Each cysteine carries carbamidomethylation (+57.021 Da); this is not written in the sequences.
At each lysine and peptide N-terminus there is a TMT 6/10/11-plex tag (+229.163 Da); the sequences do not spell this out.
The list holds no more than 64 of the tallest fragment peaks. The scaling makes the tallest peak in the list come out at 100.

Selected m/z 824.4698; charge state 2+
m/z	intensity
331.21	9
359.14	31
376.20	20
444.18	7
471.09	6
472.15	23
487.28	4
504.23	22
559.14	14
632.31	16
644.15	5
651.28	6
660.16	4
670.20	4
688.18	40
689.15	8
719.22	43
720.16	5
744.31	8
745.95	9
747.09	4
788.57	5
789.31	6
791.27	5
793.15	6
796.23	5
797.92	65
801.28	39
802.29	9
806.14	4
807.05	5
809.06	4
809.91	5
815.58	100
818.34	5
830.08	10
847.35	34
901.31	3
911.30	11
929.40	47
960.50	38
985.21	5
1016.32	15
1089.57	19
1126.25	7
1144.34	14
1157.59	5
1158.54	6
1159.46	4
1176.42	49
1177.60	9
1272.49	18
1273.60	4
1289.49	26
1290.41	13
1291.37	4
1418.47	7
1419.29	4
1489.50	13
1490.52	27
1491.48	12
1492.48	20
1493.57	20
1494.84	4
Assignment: EISELQSQQK
P(correct): 99%
Modifications: only the fixed ones | Elemental formula: C65[13C]8H124N16[15N]2O24 | Theoretical neutral mass: 1646.9245 Da | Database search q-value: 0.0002 | Source protein: Serine/threonine-protein kinase WNK2 (Wnk2, Q3UH66) | Protein positions: 1852-1861 | Taxon: Mus musculus | Residues whose order the peaks leave open: none
Peak assignments: 331.21 a1, 359.14 b1, 376.20 y1, 444.18 a2, 472.15 b2, 487.28 y2-NH3, 504.23 y2, 559.14 b3, 632.31 y3, 660.16 a4, 670.20 b4-H2O, 688.18 b4, 689.15 b4 13C, 719.22 y4, 720.16 y4 13C, 801.28 b5, 802.29 b5 13C, 815.58 p-H2O^2, 847.35 y5, 901.31 a6, 911.30 b6-H2O, 929.40 b6, 960.50 y6, 1016.32 b7, 1089.57 y7, 1144.34 b8, 1158.54 y8-H2O, 1176.42 y8, 1177.60 y8 13C, 1272.49 b9, 1273.60 b9 13C, 1289.49 y9, 1290.41 y9 13C

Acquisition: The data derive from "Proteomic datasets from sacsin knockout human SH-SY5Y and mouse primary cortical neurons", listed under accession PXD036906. This sample is of Mus musculus origin. Cleaved with trypsin. The spectra were recorded with CID fragmentation. Fragment masses are of low resolution, good to about 0.5 m/z.